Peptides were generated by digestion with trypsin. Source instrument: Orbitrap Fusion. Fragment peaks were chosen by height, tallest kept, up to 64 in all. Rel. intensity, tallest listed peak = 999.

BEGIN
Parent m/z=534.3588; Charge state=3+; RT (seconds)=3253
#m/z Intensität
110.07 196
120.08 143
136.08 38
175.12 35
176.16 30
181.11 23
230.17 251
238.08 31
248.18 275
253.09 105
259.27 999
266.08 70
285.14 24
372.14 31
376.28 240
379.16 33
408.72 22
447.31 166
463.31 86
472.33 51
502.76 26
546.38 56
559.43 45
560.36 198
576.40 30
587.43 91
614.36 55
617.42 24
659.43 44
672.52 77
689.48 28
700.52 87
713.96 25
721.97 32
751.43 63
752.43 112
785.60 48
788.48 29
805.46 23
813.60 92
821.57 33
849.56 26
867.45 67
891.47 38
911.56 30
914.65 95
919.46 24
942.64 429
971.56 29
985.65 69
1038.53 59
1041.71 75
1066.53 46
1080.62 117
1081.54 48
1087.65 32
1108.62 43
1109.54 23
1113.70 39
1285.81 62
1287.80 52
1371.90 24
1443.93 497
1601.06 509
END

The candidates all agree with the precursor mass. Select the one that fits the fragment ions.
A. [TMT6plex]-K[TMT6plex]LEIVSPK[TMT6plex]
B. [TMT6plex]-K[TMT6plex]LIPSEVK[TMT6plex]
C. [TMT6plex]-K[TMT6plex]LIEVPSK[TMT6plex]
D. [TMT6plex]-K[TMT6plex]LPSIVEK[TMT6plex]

Best fit: C

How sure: confident
Peak assignments: 1601.06 precursor; 942.64 b4; 230.17 cleaved tag; 376.28 y1; 560.36 y3; 914.65 a4; 813.60 b3; 587.43 b1; 700.52 b2; 463.31 y2; 672.52 a2; 1041.71 b5; 785.60 a3; 559.43 a1; 659.43 y4; 788.48 y5